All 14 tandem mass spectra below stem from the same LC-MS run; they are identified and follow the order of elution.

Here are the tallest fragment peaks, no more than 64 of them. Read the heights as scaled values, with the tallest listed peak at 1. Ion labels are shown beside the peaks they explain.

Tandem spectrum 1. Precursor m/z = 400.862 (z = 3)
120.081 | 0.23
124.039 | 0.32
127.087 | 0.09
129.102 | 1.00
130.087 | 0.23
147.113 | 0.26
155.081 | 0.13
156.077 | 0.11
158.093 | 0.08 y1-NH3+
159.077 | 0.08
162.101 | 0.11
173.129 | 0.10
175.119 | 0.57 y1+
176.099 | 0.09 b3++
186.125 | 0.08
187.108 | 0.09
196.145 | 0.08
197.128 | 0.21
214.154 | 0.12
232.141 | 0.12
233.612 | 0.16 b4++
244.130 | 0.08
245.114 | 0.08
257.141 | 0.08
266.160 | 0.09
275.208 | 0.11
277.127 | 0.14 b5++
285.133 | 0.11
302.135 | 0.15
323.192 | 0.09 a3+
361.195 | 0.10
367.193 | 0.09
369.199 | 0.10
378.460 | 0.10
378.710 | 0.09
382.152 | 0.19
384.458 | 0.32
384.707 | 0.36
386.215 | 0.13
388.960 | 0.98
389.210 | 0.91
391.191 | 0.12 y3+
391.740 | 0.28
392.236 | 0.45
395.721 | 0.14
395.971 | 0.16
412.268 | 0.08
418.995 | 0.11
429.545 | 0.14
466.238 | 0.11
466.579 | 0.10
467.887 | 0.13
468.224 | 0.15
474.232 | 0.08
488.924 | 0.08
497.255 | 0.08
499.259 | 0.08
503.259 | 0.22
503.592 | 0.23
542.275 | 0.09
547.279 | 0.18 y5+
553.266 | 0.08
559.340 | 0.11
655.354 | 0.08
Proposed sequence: RGHDSTGVTDR (90%)

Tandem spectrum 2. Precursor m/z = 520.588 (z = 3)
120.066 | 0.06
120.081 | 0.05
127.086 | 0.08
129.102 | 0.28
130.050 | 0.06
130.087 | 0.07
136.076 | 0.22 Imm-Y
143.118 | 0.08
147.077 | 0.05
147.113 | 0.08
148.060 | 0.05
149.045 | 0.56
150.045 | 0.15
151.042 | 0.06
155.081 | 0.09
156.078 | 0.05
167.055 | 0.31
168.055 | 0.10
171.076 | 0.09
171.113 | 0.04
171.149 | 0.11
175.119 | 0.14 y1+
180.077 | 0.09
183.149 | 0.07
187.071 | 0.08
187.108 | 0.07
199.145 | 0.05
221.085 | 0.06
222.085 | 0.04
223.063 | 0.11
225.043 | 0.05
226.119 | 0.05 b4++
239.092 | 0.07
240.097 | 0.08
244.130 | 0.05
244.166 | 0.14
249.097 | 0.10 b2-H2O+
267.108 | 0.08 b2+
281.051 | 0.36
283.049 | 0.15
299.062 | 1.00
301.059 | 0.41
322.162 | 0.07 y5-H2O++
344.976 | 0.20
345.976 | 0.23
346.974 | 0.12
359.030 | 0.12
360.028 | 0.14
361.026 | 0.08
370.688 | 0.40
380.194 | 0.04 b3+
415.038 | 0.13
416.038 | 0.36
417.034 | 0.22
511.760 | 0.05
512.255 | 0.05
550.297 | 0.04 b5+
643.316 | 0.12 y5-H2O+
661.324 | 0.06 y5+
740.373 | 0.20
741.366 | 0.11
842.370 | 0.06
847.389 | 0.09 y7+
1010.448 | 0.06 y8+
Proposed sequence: EHIAVYGEDNEKR (90%)

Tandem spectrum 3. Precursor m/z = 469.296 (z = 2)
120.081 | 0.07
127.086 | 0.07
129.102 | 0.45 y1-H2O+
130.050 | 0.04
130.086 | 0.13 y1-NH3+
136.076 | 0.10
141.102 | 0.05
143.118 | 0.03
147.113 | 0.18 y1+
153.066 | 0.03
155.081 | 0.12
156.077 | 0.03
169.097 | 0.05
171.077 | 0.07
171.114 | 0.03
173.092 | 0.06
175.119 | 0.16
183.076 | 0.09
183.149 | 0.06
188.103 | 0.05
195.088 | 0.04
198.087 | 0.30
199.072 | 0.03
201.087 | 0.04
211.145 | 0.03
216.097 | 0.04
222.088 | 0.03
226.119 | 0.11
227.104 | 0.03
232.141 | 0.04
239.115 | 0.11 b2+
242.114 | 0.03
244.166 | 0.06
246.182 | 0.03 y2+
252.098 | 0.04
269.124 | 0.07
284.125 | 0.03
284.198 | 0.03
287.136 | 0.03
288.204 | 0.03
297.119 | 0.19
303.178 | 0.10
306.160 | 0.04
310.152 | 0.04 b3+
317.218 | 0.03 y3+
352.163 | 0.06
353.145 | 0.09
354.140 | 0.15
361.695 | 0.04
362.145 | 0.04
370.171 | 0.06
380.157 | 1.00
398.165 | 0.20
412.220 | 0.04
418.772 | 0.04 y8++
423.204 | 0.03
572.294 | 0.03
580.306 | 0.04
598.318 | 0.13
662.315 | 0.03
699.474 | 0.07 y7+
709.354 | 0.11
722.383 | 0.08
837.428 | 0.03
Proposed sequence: THAVLVAVK (90%)

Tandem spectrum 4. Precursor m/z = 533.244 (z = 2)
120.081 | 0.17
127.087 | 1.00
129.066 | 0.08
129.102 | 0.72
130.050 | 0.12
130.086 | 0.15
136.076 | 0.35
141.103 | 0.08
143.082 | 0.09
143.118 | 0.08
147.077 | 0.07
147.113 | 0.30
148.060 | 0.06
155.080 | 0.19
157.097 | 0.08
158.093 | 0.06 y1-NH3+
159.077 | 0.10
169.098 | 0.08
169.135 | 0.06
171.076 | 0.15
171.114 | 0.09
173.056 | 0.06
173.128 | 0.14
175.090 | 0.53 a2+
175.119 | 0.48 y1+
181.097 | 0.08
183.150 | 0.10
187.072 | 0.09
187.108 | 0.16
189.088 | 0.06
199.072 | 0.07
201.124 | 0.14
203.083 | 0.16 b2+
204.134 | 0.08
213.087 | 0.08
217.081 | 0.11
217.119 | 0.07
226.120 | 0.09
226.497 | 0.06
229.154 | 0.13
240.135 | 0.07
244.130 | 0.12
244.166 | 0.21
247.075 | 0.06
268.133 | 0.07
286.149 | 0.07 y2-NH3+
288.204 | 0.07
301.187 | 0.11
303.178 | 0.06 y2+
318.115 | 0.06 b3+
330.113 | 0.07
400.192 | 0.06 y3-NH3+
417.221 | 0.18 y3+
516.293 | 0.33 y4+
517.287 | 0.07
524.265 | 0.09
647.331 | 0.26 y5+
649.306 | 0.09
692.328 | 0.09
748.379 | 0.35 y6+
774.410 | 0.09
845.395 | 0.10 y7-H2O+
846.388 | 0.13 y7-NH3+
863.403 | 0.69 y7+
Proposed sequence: AMDTMVNQR (99%)

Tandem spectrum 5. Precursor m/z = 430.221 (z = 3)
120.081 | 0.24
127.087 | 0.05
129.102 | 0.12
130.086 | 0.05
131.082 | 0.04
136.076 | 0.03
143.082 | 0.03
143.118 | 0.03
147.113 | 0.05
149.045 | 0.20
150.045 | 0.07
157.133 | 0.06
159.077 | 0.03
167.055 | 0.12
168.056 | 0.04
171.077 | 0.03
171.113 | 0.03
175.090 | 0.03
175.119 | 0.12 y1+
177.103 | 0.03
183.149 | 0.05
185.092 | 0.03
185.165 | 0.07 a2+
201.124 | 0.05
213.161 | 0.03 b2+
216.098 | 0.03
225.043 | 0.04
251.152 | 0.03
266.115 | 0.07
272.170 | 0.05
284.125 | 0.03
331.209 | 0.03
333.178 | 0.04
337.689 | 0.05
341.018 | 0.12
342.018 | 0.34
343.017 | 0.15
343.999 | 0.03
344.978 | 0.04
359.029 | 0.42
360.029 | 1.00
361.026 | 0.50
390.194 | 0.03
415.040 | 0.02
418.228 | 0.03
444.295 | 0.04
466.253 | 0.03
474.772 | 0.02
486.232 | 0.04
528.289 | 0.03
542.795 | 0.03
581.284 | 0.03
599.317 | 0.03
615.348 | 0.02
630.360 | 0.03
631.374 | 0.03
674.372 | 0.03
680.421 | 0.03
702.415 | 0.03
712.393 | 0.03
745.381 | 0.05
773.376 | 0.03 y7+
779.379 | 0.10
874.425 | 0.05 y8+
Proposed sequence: IVAMTSTHAAMR (90%)

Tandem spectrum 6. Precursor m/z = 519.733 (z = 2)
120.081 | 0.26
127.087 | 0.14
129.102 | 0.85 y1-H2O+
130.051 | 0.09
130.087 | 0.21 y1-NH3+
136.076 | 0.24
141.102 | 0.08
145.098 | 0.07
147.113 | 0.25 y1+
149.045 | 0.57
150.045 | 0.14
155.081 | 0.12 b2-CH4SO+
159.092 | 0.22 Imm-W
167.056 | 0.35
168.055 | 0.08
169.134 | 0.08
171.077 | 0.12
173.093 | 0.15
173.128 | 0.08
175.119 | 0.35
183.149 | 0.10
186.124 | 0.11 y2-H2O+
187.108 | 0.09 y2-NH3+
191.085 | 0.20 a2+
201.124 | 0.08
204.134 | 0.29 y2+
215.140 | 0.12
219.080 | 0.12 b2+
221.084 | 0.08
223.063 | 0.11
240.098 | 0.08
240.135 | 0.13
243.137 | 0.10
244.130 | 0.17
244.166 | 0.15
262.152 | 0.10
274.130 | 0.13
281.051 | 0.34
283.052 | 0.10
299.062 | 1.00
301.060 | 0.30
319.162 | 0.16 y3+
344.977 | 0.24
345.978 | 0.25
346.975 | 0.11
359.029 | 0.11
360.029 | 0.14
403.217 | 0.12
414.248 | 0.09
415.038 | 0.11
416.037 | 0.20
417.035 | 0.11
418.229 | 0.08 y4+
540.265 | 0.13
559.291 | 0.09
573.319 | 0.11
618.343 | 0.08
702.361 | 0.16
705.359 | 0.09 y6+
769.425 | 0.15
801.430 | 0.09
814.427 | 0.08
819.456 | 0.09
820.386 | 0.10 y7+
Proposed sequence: M[Oxidation]ADWTVDGK (99%)

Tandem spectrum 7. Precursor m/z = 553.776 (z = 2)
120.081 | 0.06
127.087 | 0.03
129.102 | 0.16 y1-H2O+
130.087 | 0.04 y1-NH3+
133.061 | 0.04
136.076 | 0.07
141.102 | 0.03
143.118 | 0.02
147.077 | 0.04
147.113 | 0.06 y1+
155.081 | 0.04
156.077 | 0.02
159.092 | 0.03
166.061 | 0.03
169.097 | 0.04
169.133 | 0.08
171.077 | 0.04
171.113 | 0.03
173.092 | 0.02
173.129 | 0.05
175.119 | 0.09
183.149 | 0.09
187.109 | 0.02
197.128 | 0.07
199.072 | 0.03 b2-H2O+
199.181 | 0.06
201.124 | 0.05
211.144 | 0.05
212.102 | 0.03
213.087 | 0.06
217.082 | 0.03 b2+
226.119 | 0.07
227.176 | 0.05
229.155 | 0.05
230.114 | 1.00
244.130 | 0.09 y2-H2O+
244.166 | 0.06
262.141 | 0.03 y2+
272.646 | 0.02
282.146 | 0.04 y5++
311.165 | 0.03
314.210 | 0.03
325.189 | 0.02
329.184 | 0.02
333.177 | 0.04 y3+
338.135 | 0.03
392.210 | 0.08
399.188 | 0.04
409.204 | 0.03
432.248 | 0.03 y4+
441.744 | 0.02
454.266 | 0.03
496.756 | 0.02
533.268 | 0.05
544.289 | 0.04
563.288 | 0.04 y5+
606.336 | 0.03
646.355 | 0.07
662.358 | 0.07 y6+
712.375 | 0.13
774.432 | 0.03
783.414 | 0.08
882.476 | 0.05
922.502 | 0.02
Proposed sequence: ESDIVMVADK (90%)

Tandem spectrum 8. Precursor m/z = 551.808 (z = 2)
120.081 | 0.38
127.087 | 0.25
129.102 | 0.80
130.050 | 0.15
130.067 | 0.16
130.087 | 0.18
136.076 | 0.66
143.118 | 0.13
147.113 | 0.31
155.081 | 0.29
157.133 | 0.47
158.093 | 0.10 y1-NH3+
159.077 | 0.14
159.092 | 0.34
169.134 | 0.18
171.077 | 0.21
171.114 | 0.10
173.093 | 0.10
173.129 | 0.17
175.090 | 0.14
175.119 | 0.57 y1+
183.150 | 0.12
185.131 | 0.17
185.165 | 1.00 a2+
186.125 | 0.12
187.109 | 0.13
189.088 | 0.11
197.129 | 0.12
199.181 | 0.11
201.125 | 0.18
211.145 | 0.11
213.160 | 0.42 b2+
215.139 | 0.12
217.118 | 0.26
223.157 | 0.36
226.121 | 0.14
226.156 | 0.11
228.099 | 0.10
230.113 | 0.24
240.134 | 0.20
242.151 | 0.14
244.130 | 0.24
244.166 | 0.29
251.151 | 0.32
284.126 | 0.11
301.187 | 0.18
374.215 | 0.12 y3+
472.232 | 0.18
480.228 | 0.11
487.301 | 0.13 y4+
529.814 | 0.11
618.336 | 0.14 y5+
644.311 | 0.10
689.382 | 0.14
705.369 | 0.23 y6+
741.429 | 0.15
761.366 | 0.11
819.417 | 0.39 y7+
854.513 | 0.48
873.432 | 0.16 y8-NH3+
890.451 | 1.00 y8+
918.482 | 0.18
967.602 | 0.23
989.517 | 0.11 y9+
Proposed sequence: LVANSMLAQR (99%)

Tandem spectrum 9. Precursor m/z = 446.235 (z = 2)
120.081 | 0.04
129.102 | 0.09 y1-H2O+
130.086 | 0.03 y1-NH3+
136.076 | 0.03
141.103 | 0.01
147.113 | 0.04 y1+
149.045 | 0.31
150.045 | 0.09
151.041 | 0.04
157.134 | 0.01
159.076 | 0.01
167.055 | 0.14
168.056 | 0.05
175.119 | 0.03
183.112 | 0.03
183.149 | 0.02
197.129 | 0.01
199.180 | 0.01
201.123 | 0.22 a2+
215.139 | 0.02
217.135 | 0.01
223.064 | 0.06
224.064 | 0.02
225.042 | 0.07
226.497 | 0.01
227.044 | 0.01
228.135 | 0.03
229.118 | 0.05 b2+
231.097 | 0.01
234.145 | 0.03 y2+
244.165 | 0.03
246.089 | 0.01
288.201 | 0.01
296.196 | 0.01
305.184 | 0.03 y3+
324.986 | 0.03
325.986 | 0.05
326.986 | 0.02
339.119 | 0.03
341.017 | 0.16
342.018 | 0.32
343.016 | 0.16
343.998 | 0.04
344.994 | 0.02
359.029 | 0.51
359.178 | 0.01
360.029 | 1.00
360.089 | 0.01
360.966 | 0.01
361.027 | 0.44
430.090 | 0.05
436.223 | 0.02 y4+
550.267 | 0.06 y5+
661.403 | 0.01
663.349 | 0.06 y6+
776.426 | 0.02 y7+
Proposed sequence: DLINMASK (90%)

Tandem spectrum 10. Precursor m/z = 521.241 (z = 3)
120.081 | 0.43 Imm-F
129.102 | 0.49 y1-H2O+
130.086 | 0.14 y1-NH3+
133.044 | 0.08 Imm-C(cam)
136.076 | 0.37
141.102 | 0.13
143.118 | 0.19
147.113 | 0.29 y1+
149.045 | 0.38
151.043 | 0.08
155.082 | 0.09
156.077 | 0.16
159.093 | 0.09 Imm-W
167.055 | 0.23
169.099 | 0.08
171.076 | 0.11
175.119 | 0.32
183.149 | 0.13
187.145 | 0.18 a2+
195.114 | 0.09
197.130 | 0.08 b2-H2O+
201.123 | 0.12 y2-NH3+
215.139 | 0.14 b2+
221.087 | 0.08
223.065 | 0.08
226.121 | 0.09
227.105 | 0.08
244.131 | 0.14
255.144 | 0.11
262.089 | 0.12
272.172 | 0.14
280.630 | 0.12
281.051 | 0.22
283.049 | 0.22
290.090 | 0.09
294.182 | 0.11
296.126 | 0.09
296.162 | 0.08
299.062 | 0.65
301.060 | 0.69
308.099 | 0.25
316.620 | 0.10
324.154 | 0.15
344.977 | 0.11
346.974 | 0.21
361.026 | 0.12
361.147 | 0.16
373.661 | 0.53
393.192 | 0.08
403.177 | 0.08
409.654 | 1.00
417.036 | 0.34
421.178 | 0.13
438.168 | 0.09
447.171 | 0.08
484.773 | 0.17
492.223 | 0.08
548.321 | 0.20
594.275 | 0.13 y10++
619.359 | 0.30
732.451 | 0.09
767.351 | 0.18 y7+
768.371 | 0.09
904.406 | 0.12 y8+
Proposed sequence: ITC[Carbamidomethyl]PWHGAC[Carbamidomethyl]FNAK (90%)

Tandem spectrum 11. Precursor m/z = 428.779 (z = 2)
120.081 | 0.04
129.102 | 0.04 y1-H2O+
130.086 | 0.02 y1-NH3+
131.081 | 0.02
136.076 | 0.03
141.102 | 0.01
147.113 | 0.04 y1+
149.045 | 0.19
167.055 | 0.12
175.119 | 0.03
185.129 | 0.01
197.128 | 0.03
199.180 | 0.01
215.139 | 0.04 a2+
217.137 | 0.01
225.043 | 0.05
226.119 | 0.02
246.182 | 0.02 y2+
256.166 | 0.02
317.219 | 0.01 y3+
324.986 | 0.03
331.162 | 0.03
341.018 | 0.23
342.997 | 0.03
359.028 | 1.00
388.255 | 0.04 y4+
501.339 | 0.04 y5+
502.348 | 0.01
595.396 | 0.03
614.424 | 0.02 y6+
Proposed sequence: ELILAAVK (90%)

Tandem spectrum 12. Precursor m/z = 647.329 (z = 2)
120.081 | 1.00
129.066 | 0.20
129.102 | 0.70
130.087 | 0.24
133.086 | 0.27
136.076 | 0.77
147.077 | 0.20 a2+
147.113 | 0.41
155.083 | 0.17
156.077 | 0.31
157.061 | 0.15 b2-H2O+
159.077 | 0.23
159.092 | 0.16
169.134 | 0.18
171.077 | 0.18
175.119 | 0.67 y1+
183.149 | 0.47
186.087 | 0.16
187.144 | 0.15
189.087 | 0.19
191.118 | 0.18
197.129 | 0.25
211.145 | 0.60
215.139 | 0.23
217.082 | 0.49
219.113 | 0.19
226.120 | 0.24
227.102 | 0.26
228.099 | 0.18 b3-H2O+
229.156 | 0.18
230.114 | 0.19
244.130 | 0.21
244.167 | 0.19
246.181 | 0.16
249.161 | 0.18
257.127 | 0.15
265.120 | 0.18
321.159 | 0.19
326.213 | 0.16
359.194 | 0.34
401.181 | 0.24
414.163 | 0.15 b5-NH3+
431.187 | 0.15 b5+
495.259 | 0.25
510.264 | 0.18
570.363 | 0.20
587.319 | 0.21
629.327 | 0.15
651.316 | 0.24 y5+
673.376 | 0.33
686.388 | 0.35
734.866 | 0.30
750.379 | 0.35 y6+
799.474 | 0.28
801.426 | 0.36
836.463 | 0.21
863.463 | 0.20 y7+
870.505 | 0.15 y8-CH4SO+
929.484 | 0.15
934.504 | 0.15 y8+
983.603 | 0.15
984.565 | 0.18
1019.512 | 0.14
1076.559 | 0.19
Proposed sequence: SSANALVDTLM[Oxidation]R (90%)

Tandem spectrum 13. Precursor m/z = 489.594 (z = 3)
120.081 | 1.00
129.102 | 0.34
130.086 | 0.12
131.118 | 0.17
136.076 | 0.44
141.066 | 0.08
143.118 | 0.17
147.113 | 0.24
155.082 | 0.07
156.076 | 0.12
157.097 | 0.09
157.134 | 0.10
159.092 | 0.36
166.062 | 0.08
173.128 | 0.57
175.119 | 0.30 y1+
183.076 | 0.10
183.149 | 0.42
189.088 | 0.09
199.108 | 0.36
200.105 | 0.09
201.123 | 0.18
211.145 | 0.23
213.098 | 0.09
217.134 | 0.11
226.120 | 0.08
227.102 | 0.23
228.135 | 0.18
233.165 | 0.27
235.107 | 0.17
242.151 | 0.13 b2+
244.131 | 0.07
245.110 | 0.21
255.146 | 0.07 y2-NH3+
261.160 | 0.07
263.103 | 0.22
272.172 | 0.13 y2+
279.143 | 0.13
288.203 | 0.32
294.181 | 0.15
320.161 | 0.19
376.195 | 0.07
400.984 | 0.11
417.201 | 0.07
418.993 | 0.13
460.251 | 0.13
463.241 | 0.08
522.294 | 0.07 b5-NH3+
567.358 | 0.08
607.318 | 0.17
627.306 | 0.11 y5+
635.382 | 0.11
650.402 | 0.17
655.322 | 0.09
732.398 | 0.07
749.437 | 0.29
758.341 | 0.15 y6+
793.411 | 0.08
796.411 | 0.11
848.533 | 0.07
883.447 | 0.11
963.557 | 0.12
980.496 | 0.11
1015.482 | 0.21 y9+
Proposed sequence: LQPLSGIMSMHPR (90%)

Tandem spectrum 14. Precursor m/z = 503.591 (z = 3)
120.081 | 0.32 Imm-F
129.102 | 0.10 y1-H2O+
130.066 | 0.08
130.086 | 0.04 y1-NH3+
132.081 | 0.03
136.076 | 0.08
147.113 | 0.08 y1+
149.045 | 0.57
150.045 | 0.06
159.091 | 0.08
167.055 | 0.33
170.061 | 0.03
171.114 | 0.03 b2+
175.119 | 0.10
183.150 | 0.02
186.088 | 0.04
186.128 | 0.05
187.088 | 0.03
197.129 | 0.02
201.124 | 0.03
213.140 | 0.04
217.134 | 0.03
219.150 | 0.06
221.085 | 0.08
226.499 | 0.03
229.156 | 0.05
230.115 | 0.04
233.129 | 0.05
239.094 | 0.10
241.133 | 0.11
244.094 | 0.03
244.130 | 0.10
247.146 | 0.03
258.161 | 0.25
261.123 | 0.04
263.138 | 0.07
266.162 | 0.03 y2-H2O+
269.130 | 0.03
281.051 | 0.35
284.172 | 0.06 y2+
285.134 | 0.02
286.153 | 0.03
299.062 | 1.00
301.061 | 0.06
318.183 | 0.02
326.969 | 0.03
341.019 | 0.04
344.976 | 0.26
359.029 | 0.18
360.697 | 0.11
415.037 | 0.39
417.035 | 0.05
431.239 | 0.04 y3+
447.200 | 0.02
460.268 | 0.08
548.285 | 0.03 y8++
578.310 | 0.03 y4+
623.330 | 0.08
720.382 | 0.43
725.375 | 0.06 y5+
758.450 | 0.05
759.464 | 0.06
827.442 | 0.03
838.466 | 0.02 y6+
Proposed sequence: IGQDQELFFFHK (90%)

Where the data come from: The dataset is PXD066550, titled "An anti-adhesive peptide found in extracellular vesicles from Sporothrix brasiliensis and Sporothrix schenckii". Sample origin: Sporothrix sp. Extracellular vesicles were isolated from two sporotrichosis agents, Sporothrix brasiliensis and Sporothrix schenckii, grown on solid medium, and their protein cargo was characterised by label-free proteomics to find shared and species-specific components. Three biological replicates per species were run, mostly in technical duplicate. EVs lyophilized, bead-lysed in 8 M urea, reduced (DTT), alkylated (iodoacetamide), trypsin-digested, stage-tip desalted; nanoLC C18 90-min gradient on Orbitrap Exploris 480, DDA with HCD. Proteins were subjected to digestion with trypsin. Measured on Orbitrap Exploris 480 (HCD).